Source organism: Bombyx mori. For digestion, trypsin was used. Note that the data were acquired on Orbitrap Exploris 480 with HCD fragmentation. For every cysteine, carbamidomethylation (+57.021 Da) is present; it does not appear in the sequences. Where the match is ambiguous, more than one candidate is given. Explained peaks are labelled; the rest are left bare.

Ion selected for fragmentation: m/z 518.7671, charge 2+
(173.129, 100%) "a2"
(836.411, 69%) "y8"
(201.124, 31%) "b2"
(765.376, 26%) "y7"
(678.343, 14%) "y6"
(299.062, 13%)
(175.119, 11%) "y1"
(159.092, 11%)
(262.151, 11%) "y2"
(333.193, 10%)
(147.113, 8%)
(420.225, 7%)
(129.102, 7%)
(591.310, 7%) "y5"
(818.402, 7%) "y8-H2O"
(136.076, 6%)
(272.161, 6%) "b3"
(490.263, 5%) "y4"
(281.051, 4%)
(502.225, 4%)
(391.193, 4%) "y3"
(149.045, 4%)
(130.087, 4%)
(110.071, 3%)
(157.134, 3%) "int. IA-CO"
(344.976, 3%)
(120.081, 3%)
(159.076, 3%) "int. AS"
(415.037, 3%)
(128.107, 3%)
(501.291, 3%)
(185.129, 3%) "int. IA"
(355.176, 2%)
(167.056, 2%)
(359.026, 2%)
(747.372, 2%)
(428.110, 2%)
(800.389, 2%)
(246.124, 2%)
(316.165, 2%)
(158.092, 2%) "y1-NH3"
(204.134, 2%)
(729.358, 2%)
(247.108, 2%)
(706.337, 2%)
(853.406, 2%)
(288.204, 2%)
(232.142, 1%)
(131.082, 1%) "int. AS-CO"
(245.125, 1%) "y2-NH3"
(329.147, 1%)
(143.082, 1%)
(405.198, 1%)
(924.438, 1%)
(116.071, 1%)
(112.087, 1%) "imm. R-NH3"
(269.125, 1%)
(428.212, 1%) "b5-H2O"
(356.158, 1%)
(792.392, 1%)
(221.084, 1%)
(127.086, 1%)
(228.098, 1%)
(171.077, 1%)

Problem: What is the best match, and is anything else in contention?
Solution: SIASSTVESR
Reliability: confident